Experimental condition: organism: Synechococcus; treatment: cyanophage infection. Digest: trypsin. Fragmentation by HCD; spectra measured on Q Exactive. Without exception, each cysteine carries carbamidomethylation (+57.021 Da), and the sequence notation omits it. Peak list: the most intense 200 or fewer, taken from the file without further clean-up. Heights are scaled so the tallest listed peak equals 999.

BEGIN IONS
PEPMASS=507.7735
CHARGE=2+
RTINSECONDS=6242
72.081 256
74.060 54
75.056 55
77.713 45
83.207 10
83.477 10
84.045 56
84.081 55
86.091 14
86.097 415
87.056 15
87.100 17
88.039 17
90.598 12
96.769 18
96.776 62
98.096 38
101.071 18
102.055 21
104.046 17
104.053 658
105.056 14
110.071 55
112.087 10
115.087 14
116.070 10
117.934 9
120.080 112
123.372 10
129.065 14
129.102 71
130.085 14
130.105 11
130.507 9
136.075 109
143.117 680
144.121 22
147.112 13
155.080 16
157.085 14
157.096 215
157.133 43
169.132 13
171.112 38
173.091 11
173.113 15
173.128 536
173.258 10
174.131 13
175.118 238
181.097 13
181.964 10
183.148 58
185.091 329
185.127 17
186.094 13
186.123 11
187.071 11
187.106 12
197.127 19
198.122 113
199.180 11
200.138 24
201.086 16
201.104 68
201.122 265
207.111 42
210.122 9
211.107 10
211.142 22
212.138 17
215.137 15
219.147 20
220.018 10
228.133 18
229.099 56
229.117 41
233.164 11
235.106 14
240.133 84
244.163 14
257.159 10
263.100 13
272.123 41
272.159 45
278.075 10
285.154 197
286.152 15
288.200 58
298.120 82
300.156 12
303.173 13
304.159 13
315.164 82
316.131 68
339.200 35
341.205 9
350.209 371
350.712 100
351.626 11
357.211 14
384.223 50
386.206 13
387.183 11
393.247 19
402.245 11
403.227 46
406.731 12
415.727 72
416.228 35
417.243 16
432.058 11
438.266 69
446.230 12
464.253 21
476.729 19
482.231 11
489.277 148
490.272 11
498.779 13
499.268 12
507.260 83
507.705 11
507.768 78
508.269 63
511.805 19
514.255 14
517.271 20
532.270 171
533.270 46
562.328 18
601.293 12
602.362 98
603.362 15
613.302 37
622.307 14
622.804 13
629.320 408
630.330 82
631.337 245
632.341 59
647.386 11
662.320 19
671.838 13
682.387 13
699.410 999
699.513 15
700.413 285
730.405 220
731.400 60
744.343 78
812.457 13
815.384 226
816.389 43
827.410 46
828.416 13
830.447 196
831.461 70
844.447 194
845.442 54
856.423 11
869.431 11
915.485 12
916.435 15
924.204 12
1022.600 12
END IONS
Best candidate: SPMPISVQR
P(correct): 99%
Modified residues: none
Monoisotopic mass: 1013.5328 Da
Backbone bonds with an ion: 8 of 8
Observed mass: 1013.532 Da
Specificity: one end was not made by the enzyme
Annotated peaks: 175.118 y(1), 303.173 y(2), 402.245 y(3), 489.277 y(4), 602.362 y(5), 699.410 y(6), 350.209 y(6)++, 830.447 y(7), 415.727 y(7)++, 464.253 y(8)++, 185.091 b(2), 316.131 b(3), 613.302 b(6), 286.152 y(2)-NH3, 682.387 y(6)-NH3, 341.205 y(6)-H2O++, 406.731 y(7)-H2O++, 298.120 b(3)-H2O, 157.096 a(2), 507.768 precursor++, 173.128 int. IS-CO, 183.148 int. PI-CO, 187.106 int. SV, 200.138 int. VQ-CO, 201.104 int. PM-CO, 201.122 int. IS, 211.142 int. PI, 228.133 int. VQ, 229.099 int. PM, 315.164 int. SVQ, 72.081 Imm-V, 84.045 Imm-Q-NH3, 86.097 Imm-L/I, 101.071 Imm-Q, 104.053 Imm-M, 112.087 Imm-R-NH3, 87.100 Imm-L/I iso1, 105.056 Imm-M iso1, 174.131 int. IS-CO iso1, 186.094 b(2) iso1, 350.712 y(6)++ iso1, 416.228 y(7)++ iso1, 508.269 precursor++ iso1, 603.362 y(5) iso1, 700.413 y(6) iso1